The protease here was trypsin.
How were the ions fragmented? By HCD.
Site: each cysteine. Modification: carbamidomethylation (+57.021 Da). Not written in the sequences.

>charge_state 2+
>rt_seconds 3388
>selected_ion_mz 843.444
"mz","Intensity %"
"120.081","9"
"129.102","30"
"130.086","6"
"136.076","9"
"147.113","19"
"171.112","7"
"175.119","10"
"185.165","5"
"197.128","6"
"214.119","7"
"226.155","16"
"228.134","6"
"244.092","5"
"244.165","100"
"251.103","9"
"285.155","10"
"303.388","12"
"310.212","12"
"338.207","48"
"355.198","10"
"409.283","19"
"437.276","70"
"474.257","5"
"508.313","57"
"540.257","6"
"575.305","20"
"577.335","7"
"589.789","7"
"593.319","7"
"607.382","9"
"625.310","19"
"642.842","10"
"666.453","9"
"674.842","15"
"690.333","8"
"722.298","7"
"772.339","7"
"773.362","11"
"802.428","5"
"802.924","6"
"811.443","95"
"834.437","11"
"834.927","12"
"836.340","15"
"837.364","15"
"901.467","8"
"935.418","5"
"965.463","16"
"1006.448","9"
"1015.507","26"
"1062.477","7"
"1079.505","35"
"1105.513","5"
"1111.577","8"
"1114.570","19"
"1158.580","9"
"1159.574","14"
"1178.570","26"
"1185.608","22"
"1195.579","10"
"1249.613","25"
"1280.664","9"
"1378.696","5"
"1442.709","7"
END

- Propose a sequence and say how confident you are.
  (pyro)-QLIVAVNKM(ox)DTTEPK (99%)

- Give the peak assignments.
  - 244.17: y2
- 811.44: precursor-64^2
- 437.28: b4
- 508.31: b5
- 338.21: b3
- 1079.51: y9
- 129.10: y1-18
- 1178.57: y10
- 1015.51: y9-64
- 1249.61: y11
- 1185.61: y11-64
- 575.31: y5
- 625.31: y11^2
- 409.28: a4
- 1114.57: y10-64
- 147.11: y1
- 226.16: y2-18
- 965.46: y8
- 674.84: y12^2
- 837.36: y7
- 310.21: a3
- 834.93: precursor-17^2
- 834.44: precursor-18^2
- 285.16: int(AVN)
- 642.84: y12-64^2
- 355.20: y3-18
- 607.38: b6
- 690.33: y6
- 901.47: y8-64
- 1111.58: b10
- 1062.48: y9-17
- 171.11: int(VA)
- 1442.71: b13
- 214.12: int(VN)
- 589.79: y10^2
- 197.13: a2
- 130.09: y1-17
- 540.26: y9^2
- 474.26: y4

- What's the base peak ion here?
  m/z 244.165 corresponds to y2, i.e. the last 2 residues (PK), charge 1+.

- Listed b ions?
  b3, b4, b5, b6, b10 and b13.

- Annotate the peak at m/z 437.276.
  At m/z 437.276 the ion is b4, which denotes the first 4 residues (QLIV), charge 1+.

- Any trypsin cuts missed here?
  1 found, after K8.